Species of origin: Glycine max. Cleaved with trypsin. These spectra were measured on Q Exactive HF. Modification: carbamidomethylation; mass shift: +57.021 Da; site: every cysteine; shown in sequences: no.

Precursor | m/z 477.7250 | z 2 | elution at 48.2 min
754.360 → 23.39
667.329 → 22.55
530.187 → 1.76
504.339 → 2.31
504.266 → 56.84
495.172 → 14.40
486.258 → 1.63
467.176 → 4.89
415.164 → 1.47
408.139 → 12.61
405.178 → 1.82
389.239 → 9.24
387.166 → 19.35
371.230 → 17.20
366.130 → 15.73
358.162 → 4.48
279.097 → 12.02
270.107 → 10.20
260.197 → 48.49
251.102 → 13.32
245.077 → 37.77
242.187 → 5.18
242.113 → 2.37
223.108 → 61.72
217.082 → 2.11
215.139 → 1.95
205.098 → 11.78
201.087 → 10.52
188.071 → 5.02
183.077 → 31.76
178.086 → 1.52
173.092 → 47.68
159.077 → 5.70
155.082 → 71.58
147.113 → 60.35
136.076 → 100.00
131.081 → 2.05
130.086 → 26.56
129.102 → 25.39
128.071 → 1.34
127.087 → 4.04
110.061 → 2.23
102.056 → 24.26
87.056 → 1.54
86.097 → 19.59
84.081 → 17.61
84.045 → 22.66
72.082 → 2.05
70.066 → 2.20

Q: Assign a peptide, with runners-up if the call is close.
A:
* EASYDEIK | confident

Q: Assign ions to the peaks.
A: 136.076 is Y immonium | 223.108 is int(SY-CO) | 147.113 is y1 | 504.266 is y4 | 260.197 is y2 | 173.092 is a2 | 245.077 is int(DE) | 183.077 is b2-H2O | 130.086 is y1-NH3 | 129.102 is y1-H2O | 102.056 is a1 | 754.360 is y6 | 84.045 is E-H2O immonium | 667.329 is y5 | 86.097 is L/I immonium | 84.081 is K-NH3 immonium | 371.230 is y3-H2O | 366.130 is int(SYD) | 495.172 is int(SYDE) | 251.102 is int(SY) | 408.139 is int(YDE) | 279.097 is int(YD) | 201.087 is b2 | 270.107 is b3-H2O | 389.239 is y3 | 159.077 is int(AS) | 242.187 is y2-H2O | 358.162 is int(DEI) | 217.082 is int(DE-CO) | 131.081 is int(AS-CO) | 486.258 is y4-H2O